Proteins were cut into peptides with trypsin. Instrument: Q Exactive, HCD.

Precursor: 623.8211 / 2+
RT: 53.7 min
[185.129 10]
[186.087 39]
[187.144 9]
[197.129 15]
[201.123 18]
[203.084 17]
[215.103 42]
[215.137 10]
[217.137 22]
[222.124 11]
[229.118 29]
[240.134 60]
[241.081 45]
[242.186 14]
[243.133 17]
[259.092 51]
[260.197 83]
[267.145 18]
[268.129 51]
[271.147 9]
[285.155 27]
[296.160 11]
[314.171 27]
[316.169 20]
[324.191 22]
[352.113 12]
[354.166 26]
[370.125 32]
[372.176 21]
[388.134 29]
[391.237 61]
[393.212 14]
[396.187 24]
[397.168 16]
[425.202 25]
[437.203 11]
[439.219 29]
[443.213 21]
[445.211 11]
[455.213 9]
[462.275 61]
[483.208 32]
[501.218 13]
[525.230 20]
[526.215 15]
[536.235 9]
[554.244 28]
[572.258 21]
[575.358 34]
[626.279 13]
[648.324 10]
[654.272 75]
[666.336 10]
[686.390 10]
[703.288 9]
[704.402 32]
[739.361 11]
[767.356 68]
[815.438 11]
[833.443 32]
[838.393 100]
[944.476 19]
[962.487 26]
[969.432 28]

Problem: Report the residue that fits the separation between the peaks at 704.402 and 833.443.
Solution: A residue mass of 129.043, that of glutamate (E), matches the observed gap of 129.041.

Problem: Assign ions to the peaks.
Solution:
838.393,b8-18
260.197,y2
654.272,b6-18
767.356,b7-18
391.237,y3
462.275,y4
259.092,int. EE
268.129,b3-17
241.081,int. EE-18
186.087,b2
575.358,y5
704.402,y6
370.125,int. EEE-18
833.443,y7
229.118,int. VE
388.134,int. EEE
969.432,b9-18
314.171,int. ELA
285.155,b3
354.166,int. EEL-18
962.487,y8
396.187,b4-18
372.176,int. EEL
443.213,int. EELA
316.169,int. LAM
525.230,b5-18
944.476,y8-18
201.123,int. VE-28
267.145,b3-18
243.133,int. EL
203.084,int. AM
397.168,b4-17
526.215,b5-17
242.186,y2-18
501.218,int. EEEL
296.160,int. ELA-18
445.211,int. ELAM
815.438,y7-18
686.390,y6-18
185.129,int. LA

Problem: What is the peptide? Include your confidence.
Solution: QGVEEELAMLK, 0.99

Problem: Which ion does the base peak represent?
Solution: m/z 838.393, ion b8-18, the first 8 residues (QGVEEELA), charge 1+ after loss of water.

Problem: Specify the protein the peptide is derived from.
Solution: Paraflagellar rod protein 1D (LMXM_08_29_1750, E9ALP8), residues 487 to 497 (other genes whose proteins hold it: 1).

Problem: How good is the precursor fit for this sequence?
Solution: The theoretical m/z is 623.8210, which gives an error of +0.1 ppm.

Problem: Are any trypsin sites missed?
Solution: Zero.